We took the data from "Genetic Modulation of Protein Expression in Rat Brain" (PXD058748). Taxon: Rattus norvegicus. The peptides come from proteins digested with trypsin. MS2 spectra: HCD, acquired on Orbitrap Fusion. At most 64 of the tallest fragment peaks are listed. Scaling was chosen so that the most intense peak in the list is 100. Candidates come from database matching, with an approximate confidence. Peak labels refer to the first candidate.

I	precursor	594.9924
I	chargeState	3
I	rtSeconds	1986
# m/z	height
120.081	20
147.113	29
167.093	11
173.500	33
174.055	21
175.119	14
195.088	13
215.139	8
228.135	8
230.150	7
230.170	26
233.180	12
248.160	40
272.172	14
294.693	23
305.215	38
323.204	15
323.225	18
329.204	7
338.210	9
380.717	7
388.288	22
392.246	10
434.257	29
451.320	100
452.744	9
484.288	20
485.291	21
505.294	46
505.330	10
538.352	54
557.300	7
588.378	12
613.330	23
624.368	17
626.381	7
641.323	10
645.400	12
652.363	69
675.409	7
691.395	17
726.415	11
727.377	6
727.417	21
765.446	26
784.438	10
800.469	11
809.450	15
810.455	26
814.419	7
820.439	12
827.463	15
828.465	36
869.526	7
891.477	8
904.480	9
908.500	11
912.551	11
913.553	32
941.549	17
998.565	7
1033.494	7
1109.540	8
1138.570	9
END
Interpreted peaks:
120.081: imm. F
294.693: y2^2+
305.215: intact tag
323.204: y3^2+
380.717: y4^2+
434.257: b1
451.320: y1
452.744: y6^2+
505.294: b2
557.300: y8-H2O^2+
588.378: y2
624.368: a3
645.400: y3
652.363: b3
765.446: b4
904.480: y6
1138.570: b8
First choice: [+304.2071]-EAFLNGSDGHK[+304.2071]
Match probability: 0.99
Competing matches: none close
Modifications: a TMTpro tag on the N-terminus and a TMTpro tag on K11
Molecular formula: C66[13C]14H125N17[15N]4O24
Calculated monoisotopic mass: 1781.9557 Da
Intensity explained: 37%
Cleavages seen: 9 of 10
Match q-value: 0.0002
Observed mass: 1781.955 Da
Residues the ladder does not order: G6-S7